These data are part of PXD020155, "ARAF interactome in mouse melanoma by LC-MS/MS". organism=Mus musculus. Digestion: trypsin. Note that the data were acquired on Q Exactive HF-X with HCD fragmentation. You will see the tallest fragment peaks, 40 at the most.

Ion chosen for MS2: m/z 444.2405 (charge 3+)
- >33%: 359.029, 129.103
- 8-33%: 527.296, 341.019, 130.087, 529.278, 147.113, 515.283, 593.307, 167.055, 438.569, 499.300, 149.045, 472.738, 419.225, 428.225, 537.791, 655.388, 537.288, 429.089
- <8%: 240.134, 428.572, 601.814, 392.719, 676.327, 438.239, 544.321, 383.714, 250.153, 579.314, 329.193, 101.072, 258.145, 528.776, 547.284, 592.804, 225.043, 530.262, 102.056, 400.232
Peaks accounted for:
| m/z | ion |
|---|---|
| 101.072 | immonium Q |
| 102.056 | immonium E |
| 129.103 | y1-18 |
| 130.087 | y1-17 |
| 147.113 | y1 |
| 258.145 | y2-17 |
| 383.714 | b7-18^2 |
| 392.719 | b7^2 |
| 400.232 | a4 |
| 419.225 | y4 |
| 428.225 | b4 |
| 438.239 | precursor-18^3 |
| 438.569 | precursor-17^3 |
| 499.300 | a5 |
| 527.296 | b5 |
| 528.776 | b10^2 |
| 529.278 | y5-18 |
| 530.262 | y5-17 |
| 547.284 | y5 |
| 592.804 | b11^2 |
| 655.388 | b6 |
| 676.327 | y6 |
Sequence: AAREVKEQSGQK
Match confidence: secure
Next best: nothing close
Molecular formula: C54H95N19O20
Explained intensity: 49%
Bond coverage: 7 of 11
Protein match: Treacle protein (Tcof1, O08784)
Species: Mus musculus
Neutral mass: 1329.700 Da